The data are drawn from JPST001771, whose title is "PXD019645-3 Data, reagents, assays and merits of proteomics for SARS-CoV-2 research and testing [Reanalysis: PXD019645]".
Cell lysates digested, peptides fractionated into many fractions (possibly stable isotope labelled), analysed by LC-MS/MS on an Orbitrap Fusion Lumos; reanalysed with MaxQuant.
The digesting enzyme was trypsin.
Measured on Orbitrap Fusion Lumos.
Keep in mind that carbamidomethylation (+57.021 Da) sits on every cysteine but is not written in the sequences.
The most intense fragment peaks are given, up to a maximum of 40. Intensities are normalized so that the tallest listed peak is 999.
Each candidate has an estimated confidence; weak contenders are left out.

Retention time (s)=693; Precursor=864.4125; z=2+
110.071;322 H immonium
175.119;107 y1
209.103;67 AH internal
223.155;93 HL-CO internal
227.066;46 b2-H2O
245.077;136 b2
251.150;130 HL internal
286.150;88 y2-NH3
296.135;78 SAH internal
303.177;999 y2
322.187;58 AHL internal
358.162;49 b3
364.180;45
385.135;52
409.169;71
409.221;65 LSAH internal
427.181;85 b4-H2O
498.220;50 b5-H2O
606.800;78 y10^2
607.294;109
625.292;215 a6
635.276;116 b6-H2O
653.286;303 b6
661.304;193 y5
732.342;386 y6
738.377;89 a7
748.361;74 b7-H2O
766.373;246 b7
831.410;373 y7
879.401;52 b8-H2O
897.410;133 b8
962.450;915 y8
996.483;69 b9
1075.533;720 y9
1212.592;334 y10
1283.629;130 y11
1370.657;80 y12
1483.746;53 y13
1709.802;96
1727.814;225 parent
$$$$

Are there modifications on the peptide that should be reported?
No.

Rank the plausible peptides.
EDLSAHLMVAGWDQR
Match probability: 0.99

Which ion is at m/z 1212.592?
The signal at m/z 1212.592 corresponds to y10, namely the last 10 residues (HLMVAGWDQR), charge 1+.

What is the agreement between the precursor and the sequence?
We calculate m/z 864.4121, so the error is +0.4 ppm.

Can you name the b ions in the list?
b2, b3, b6, b7, b8 and b9.

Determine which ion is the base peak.
Identity of m/z 303.177: y2 - the last 2 residues (QR), charge 1+.